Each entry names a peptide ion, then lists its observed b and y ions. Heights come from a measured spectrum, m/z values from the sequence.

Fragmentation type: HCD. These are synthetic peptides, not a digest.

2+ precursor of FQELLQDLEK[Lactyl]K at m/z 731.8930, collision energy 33
```text
147.113[0.25] = y(1)
276.134[1.00] = b(2)
347.229[0.58] = y(2)
405.177[0.60] = b(3)
476.271[0.19] = y(3)
518.261[0.13] = b(4)
589.356[0.28] = y(4)
704.383[0.38] = y(5)
832.441[0.41] = y(6)
874.430[0.05] = b(7)
945.525[0.51] = y(7)
1058.609[0.42] = y(8)
1187.652[0.75] = y(9)
1315.710[0.05] = y(10)
```

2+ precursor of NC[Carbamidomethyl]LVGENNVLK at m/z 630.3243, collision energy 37
```text
147.113[0.14] = y(1)
260.197[0.15] = y(2)
275.081[1.00] = b(2)
359.265[0.07] = y(3)
388.165[0.49] = b(3)
473.308[0.06] = y(4)
487.233[0.04] = b(4)
587.351[0.11] = y(5)
716.394[0.05] = y(6)
773.415[0.48] = y(7)
872.484[0.31] = y(8)
985.568[0.12] = y(9)
```

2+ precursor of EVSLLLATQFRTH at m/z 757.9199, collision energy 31
```text
156.077[1.00] = y(1)
229.118[0.11] = b(2)
257.124[0.04] = y(2)
316.150[0.12] = b(3)
413.226[0.06] = y(3)
429.234[0.13] = b(4)
542.318[0.07] = b(5)
543.806[0.04] = y(9)++
560.294[0.09] = y(4)
600.348[0.03] = y(10)++
643.864[0.10] = y(11)++
688.353[0.07] = y(5)
789.400[0.32] = y(6)
860.437[0.49] = y(7)
973.521[0.48] = y(8)
1086.605[0.19] = y(9)
1286.722[0.07] = y(11)
1359.763[0.05] = b(12)
```

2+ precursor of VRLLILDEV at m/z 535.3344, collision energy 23
```text
118.086[0.37] = y(1)
247.129[0.17] = y(2)
256.177[0.06] = b(2)
354.760[0.02] = b(6)++
362.156[0.17] = y(3)
369.261[0.02] = b(3)
412.274[0.21] = b(7)++
475.240[0.18] = y(4)
476.795[0.24] = b(8)++
482.345[0.22] = b(4)
588.324[0.05] = y(5)
595.429[0.79] = b(5)
708.513[0.83] = b(6)
823.540[0.96] = b(7)
952.583[1.00] = b(8)
970.593[0.01] = y(8)
```

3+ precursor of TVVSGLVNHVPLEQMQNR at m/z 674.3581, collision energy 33
```text
175.119[0.05] = y(1)
201.123[0.47] = b(2)
289.162[0.01] = y(2)
300.192[0.03] = b(3)
417.220[0.02] = y(3)
508.253[0.02] = y(8)++
548.261[0.03] = y(4)
626.317[0.02] = y(10)++
676.320[0.07] = y(5)
683.338[0.03] = y(11)++
789.414[0.04] = y(13)++
805.362[0.05] = y(6)
817.925[0.04] = y(14)++
861.441[0.13] = y(15)++
910.975[0.16] = y(16)++
918.446[0.03] = y(7)
1015.499[1.00] = y(8)
1114.567[0.13] = y(9)
1251.626[0.05] = y(10)
1365.669[0.09] = y(11)
```

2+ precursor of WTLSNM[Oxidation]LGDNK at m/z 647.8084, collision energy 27
```text
147.113[0.08] = y(1)
261.156[0.28] = y(2)
288.134[0.53] = b(2)
376.183[0.08] = y(3)
401.218[0.03] = b(3)
404.187[0.02] = y(7)++
433.204[0.39] = y(4)
447.703[0.04] = y(8)++
488.250[0.03] = b(4)
504.245[0.16] = y(9)++
546.288[0.23] = y(5)
554.769[0.04] = y(10)++
602.293[0.02] = b(5)
693.324[0.13] = y(6)
749.329[0.03] = b(6)
807.367[0.24] = y(7)
862.413[0.02] = b(7)
894.399[0.81] = y(8)
1007.483[1.00] = y(9)
1034.461[0.04] = b(9)
1108.530[0.39] = y(10)
1148.504[0.02] = b(10)
```

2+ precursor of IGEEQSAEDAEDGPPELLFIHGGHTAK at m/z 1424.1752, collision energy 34
```text
171.113[0.17] = b(2)
300.155[0.11] = b(3)
429.198[0.28] = b(4)
456.257[0.12] = y(4)
513.278[0.23] = y(5)
557.257[0.16] = b(5)
570.299[0.73] = y(6)
707.358[1.00] = y(7)
820.442[0.28] = y(8)
967.511[0.35] = y(9)
1080.595[0.24] = y(10)
1193.679[0.29] = y(11)
1419.774[0.13] = y(13)
1516.827[0.26] = y(14)
1573.849[0.51] = y(15)
1688.875[0.11] = y(16)
```

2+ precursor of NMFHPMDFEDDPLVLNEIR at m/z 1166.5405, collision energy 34
```text
175.119[0.12] = y(1)
246.091[0.17] = b(2)
288.203[0.10] = y(2)
393.159[0.21] = b(3)
417.246[0.03] = y(3)
530.218[0.23] = b(4)
531.289[0.03] = y(4)
644.373[0.09] = y(5)
758.311[0.02] = b(6)
873.338[0.05] = b(7)
953.578[1.00] = y(8)
970.465[0.03] = y(16)++
1068.605[0.17] = y(9)
1183.632[0.06] = y(10)
1264.476[0.02] = b(10)
1312.674[0.04] = y(11)
1379.503[0.06] = b(11)
1459.743[0.13] = y(12)
1574.770[0.07] = y(13)
1705.810[0.06] = y(14)
1802.863[0.41] = y(15)
1939.922[0.03] = y(16)
```

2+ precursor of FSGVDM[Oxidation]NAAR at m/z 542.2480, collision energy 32
```text
175.119[0.11] = y(1)
235.108[0.34] = b(2)
246.156[0.11] = y(2)
289.639[0.02] = y(5)++
292.129[0.19] = b(3)
317.193[0.09] = y(3)
347.153[0.12] = y(6)++
391.198[0.03] = b(4)
396.687[0.07] = y(7)++
425.198[0.06] = y(8)++
431.236[0.19] = y(4)
468.714[0.14] = y(9)++
506.225[0.02] = b(5)
578.271[0.28] = y(5)
693.298[1.00] = y(6)
792.367[0.13] = y(7)
849.388[0.69] = y(8)
936.420[0.39] = y(9)
```

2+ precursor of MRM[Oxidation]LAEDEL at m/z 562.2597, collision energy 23
```text
132.102[0.38] = y(1)
261.145[0.12] = y(2)
288.149[0.05] = b(2)
374.678[0.03] = b(6)++
376.171[0.13] = y(3)
432.191[0.43] = b(7)++
496.712[0.81] = b(8)++
505.214[0.07] = y(4)
548.268[0.24] = b(4)
576.251[0.06] = y(5)
619.305[0.46] = b(5)
689.335[0.03] = y(6)
748.348[0.56] = b(6)
836.371[0.03] = y(7)
863.375[0.71] = b(7)
992.418[1.00] = b(8)
```

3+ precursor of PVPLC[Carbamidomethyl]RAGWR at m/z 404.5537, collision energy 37
```text
175.119[0.64] = y(1)
197.128[0.15] = b(2)
323.183[0.02] = y(5)++
361.198[0.02] = y(2)
403.198[0.12] = y(6)++
418.220[0.09] = y(3)
459.740[0.23] = y(7)++
489.257[0.18] = y(4)
508.266[1.00] = y(8)++
557.801[0.08] = y(9)++
```

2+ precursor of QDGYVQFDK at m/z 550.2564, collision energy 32
```text
147.113[0.38] = y(1)
244.093[0.15] = b(2)
262.140[0.54] = y(2)
301.114[0.06] = b(3)
318.671[0.02] = y(5)++
400.203[0.02] = y(6)++
409.208[0.82] = y(3)
464.178[0.03] = b(4)
537.267[0.71] = y(4)
563.246[0.03] = b(5)
636.335[1.00] = y(5)
799.398[0.11] = y(6)
838.373[0.01] = b(7)
856.420[0.45] = y(7)
953.400[0.04] = b(8)
971.447[0.21] = y(8)
```

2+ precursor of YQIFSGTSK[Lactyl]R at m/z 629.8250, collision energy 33
```text
175.119[0.11] = y(1)
292.129[0.93] = b(2)
375.235[0.02] = y(2)
405.213[0.11] = b(3)
462.267[0.05] = y(3)
563.315[0.05] = y(4)
620.336[0.22] = y(5)
707.368[0.55] = y(6)
854.437[1.00] = y(7)
967.521[0.98] = y(8)
1095.579[0.03] = y(9)
```